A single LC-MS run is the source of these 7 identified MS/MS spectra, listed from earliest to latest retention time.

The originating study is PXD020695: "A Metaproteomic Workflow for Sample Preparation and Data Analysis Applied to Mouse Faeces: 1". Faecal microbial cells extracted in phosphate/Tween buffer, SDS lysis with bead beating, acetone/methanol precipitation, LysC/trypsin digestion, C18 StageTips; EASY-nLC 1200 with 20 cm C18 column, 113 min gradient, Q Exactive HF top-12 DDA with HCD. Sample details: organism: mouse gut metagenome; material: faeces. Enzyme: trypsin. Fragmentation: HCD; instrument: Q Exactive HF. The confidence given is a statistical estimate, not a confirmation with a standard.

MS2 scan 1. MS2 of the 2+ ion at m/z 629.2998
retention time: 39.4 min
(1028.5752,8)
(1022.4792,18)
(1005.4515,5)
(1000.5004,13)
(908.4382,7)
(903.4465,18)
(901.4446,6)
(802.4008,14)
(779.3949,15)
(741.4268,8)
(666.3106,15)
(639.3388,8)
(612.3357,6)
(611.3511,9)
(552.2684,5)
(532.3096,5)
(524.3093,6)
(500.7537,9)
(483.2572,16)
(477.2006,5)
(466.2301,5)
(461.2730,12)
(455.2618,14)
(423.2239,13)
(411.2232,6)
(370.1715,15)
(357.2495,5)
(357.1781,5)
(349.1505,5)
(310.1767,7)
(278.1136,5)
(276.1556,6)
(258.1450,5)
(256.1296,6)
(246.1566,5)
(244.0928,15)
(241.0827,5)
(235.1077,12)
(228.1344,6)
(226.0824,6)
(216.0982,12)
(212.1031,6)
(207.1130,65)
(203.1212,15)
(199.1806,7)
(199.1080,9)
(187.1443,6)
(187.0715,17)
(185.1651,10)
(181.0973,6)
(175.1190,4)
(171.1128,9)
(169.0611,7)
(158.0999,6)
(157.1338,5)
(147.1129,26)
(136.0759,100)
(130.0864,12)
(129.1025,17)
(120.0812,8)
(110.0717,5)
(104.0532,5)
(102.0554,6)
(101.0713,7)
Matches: {"AYNEINEFEK isolated at M+1": "firm"}
Chemical formula: C56H81N13O20
Backbone bonds with an ion: 8 of 9
Matched peaks:
102.0554 → E immonium
120.0812 → F immonium
129.1025 → y(1)-18
130.0864 → y(1)-17
136.0759 → Y immonium
147.1129 → y(1)
207.1130 → a(2)
216.0982 → internal-NE-28
226.0824 → internal-NE-18
228.1344 → internal-IN
235.1077 → b(2)
244.0928 → internal-NE
258.1450 → y(2)-18
276.1556 → y(2)
278.1136 → internal-YN
349.1505 → b(3)
357.1781 → internal-NEI
423.2239 → y(3)
552.2684 → y(4)
666.3106 → y(5)
779.3949 → y(6)
908.4382 → y(7)
1005.4515 → y(8)-17
1022.4792 → y(8)

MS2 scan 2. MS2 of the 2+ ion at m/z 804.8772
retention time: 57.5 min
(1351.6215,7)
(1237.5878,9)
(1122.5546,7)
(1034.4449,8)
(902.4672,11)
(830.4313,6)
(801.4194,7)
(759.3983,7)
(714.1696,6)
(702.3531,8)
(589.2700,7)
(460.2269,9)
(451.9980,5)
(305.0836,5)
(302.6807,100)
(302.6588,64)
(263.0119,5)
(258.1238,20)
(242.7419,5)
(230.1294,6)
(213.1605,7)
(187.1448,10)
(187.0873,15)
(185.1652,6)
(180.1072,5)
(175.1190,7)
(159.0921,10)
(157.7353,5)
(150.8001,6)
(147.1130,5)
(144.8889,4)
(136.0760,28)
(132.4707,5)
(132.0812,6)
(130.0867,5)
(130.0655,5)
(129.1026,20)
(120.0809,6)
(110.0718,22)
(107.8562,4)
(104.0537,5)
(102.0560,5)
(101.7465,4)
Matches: {"AWNN[+0.9840]GYTVLENGNR": "good"}
Chemical formula: C69H101N21O24
Backbone bonds with an ion: 9 of 13
Matched peaks:
102.0560 → E immonium
136.0760 → Y immonium
159.0921 → W immonium
175.1190 → y(1)
230.1294 → a(2)
258.1238 → b(2)
460.2269 → y(4)
589.2700 → y(5)
702.3531 → y(6)
801.4194 → y(7)
902.4672 → y(8)
1122.5546 → y(10)
1237.5878 → y(11)
1351.6215 → y(12)

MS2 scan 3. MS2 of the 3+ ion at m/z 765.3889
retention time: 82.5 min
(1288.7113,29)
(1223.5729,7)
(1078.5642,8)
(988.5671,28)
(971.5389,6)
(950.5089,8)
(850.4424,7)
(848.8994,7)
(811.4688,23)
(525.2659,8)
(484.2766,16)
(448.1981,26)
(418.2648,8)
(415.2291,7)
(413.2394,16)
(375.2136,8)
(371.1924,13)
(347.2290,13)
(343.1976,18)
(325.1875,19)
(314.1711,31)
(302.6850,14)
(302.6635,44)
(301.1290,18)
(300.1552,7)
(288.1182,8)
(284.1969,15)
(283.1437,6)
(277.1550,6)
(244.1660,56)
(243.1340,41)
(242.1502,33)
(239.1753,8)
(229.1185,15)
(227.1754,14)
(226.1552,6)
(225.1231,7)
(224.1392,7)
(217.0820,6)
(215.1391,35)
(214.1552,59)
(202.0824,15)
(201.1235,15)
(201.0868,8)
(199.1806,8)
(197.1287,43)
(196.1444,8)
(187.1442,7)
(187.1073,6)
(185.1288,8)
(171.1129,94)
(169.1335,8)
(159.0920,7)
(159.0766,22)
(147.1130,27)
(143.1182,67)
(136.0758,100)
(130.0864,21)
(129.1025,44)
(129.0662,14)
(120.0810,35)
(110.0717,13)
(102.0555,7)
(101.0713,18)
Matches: {"AVIEALSDSFAAYRPASEGNPK isolated at M+1": "good"}
Chemical formula: C101H157N27O34
Backbone bonds with an ion: 8 of 21
Matched peaks:
102.0555 → E immonium
120.0810 → F immonium
129.1025 → y(1)-18
130.0864 → y(1)-17
136.0758 → Y immonium
143.1182 → a(2)
147.1130 → y(1)
171.1129 → b(2)
226.1552 → y(2)-18
244.1660 → y(2)
284.1969 → b(3)
288.1182 → internal-ASE
314.1711 → internal-IEA
413.2394 → b(4)
415.2291 → y(4)
484.2766 → b(5)
848.8994 → y(16)^2+

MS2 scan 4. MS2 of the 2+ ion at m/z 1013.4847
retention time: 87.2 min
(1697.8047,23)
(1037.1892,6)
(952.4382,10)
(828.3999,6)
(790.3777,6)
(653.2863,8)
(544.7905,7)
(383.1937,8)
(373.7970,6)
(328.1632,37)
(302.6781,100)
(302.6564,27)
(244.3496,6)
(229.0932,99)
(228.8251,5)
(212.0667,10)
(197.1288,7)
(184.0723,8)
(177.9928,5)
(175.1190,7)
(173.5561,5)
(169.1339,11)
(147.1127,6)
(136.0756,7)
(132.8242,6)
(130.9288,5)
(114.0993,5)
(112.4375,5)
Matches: {"NNVPVGESYIAEVEGYER isolated at M+1": "good"}
Chemical formula: C88H133N23O32
Backbone bonds with an ion: 5 of 17
Matched peaks:
136.0756 → Y immonium
169.1339 → internal-VP-28
175.1190 → y(1)
197.1288 → internal-VP
212.0667 → b(2)-17
229.0932 → b(2)
328.1632 → b(3)
383.1937 → internal-PVGE
653.2863 → y(5)
952.4382 → y(8)
1697.8047 → y(15)

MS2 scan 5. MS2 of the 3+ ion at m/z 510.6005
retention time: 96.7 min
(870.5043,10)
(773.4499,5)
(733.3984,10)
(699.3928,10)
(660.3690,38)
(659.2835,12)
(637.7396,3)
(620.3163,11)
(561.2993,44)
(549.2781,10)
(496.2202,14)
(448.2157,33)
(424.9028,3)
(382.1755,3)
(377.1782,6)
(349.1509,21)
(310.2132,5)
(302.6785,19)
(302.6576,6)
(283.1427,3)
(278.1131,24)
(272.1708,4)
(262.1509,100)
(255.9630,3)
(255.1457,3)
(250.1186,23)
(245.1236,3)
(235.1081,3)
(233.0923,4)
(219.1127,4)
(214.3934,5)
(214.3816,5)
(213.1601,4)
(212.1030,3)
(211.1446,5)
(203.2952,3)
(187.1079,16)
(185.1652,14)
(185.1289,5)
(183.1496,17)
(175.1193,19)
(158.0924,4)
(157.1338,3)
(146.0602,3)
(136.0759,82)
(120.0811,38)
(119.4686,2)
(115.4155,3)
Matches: {"NYAFYPIVIADSR isolated at M+1": "firm"}
Chemical formula: C72H105N17O20
Backbone bonds with an ion: 11 of 12
Matched peaks:
120.0811 → F immonium
136.0759 → Y immonium
157.1338 → internal-IA-28
158.0924 → y(1)-17
175.1193 → y(1)
183.1496 → internal-PI-28
185.1289 → internal-IA
185.1652 → internal-IV-28
211.1446 → internal-PI
213.1601 → internal-IV
219.1127 → internal-AF
235.1081 → internal-YA
245.1236 → y(2)-17
250.1186 → a(2)
262.1509 → y(2)
278.1131 → b(2)
310.2132 → internal-PIV
349.1509 → b(3)
377.1782 → y(3)
382.1755 → internal-YAF
448.2157 → y(4)
496.2202 → b(4)
561.2993 → y(5)
659.2835 → b(5)
660.3690 → y(6)
773.4499 → y(7)
870.5043 → y(8)

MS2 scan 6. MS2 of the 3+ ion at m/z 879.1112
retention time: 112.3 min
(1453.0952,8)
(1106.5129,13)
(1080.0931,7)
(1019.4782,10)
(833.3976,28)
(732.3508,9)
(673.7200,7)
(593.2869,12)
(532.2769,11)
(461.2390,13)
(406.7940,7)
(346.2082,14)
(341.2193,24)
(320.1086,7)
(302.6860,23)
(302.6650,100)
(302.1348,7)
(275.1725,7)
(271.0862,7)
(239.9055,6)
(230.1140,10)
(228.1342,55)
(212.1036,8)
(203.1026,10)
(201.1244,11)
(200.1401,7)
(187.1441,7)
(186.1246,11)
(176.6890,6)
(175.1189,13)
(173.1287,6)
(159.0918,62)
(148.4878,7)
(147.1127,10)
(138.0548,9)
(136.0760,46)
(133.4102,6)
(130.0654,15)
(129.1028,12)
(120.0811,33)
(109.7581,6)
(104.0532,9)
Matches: {"LNLLGASPAYAEASGISWTEAADAGAK isolated at M+1": "good"}
Chemical formula: C116H180N30O40
Backbone bonds with an ion: 11 of 26
Matched peaks:
129.1028 → y(1)-18
136.0760 → Y immonium
147.1127 → y(1)
159.0918 → W immonium
200.1401 → a(2)
201.1244 → y(2)-17
228.1342 → b(2)
275.1725 → y(3)
302.1348 → internal-TEA
341.2193 → b(3)
346.2082 → y(4)
461.2390 → y(5)
532.2769 → y(6)
732.3508 → y(8)
833.3976 → y(9)
1019.4782 → y(10)
1106.5129 → y(11)

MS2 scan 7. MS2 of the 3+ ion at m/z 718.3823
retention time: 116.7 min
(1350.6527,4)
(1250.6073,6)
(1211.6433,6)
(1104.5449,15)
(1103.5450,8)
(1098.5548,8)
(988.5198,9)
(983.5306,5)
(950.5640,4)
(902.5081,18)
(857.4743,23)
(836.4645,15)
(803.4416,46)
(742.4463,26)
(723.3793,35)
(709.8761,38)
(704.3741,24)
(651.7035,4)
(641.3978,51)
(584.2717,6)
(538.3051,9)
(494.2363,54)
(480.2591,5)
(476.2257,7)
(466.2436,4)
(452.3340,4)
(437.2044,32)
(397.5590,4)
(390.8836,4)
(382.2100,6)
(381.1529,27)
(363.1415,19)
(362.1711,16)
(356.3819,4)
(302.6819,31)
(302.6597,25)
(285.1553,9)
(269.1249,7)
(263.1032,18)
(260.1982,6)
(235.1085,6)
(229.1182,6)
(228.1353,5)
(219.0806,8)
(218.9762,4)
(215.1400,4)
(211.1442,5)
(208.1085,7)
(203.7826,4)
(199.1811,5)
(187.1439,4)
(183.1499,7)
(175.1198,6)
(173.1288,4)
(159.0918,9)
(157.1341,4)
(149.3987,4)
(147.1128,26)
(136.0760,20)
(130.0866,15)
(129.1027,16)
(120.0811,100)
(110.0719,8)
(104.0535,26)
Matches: {"ENHLPIVVFDMDTPGNLLK isolated at M+1": "firm"}
Chemical formula: C97H154N24O29S
Backbone bonds with an ion: 13 of 18
Matched peaks:
104.0535 → M immonium
110.0719 → H immonium
120.0811 → F immonium
129.1027 → y(1)-18
130.0866 → y(1)-17
147.1128 → y(1)
183.1499 → internal-LP-28
187.1439 → y(3)^2+
211.1442 → internal-LP
228.1353 → internal-NL
235.1085 → internal-FD-28
260.1982 → y(2)
263.1032 → internal-FD
269.1249 → internal-PGN
285.1553 → internal-GNL
362.1711 → internal-VFD
363.1415 → b(3)-18
381.1529 → b(3)
382.2100 → internal-PGNL
466.2436 → a(4)
476.2257 → b(4)-18
494.2363 → b(4)
641.3978 → y(6)
704.3741 → b(6)
742.4463 → y(7)
803.4416 → b(7)
857.4743 → y(8)
902.5081 → b(8)
988.5198 → y(9)
1103.5450 → y(10)
1104.5449 → y(10) isotope
1250.6073 → y(11)